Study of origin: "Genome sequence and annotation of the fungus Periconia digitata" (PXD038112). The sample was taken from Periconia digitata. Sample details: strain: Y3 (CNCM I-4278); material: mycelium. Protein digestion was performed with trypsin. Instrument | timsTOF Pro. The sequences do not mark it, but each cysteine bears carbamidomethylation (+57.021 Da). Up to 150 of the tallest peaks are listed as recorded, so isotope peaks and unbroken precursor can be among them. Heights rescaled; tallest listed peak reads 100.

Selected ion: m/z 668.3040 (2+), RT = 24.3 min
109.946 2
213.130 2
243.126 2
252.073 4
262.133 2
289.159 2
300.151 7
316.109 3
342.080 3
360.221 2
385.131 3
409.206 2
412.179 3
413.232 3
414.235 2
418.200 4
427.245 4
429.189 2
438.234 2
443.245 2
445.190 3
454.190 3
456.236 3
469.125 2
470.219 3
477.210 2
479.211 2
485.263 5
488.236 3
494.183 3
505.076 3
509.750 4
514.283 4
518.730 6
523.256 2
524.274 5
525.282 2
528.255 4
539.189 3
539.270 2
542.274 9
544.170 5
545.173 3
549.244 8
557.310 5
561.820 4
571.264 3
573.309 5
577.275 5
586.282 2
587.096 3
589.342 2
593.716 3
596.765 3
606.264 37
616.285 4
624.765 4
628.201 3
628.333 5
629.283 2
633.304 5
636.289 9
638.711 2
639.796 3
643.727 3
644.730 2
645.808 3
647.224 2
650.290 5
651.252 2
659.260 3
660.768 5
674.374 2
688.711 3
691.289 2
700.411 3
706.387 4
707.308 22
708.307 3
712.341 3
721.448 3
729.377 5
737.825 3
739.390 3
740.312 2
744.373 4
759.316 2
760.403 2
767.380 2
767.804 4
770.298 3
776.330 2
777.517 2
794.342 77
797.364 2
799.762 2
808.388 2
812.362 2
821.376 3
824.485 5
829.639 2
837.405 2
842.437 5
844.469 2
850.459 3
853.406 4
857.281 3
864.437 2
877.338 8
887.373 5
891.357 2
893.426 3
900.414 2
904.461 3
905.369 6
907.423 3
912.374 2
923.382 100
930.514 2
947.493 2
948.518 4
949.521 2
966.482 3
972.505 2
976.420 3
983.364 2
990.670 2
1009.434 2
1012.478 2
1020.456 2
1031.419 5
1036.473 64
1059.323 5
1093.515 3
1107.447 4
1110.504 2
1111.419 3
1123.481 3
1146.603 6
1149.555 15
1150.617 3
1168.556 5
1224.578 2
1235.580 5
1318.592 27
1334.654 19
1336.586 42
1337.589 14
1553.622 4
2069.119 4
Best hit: DALLESTGMENR - confident, 99%
Modifications: none; Formula: C53H90N16O22S; Precursor error: -15.1 ppm; Share of listed intensity explained: 44%
Ions assigned:
y2: 289.159
y3: 418.200
y4: 549.244
y5: 606.264
y6: 707.308
y7: 794.342
y8: 923.382
y9: 1036.473
y9^2+: 518.730
y10: 1149.555
b3: 300.151
b4: 413.232
b5: 542.274
y7-18: 776.330
y8-18: 905.369
b5-18: 524.274
b7-18: 712.341
b9-18: 900.414
a5: 514.283
int LLES: 443.245
b5-18 isotope: 525.282
y6 isotope: 708.307